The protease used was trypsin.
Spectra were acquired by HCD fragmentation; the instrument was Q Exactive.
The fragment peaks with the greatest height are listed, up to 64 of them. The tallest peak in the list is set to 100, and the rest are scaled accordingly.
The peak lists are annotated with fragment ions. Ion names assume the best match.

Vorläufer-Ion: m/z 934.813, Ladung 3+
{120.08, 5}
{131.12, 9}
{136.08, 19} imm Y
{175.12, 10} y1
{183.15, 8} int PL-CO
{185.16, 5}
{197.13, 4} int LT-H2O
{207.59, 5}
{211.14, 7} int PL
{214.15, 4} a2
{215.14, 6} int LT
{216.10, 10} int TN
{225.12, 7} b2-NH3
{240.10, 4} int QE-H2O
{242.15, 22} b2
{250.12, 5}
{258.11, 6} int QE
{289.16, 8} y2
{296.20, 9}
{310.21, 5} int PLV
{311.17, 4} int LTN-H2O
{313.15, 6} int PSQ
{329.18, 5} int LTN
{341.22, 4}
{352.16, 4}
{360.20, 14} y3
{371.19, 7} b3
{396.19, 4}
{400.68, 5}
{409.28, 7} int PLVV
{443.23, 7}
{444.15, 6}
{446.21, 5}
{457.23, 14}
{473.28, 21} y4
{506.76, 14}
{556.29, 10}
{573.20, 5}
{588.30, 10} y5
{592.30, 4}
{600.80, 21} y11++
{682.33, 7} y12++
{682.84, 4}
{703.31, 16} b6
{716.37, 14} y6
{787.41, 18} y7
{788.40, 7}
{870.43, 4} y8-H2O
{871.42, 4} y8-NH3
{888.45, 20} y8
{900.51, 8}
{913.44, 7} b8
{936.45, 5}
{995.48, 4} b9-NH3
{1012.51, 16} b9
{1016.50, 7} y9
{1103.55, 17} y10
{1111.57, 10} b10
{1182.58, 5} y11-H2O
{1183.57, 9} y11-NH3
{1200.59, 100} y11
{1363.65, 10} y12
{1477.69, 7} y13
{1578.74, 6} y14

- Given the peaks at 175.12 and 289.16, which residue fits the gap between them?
  The gap comes to 114.04. The residue that fits is asparagine (N), residue mass 114.04.

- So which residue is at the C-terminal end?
  R (arginine).

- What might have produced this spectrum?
  1) IQEQGM[Oxidation]PLVVLTNYPSQTAQDLANR: 0.99

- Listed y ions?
  y1, y2, y3, y4, y5, y6, y7, y8, y9, y10, y11, y12, y13 and y14.

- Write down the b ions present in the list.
  b2, b3, b6, b8, b9 and b10.

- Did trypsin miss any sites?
  The peptide contains none.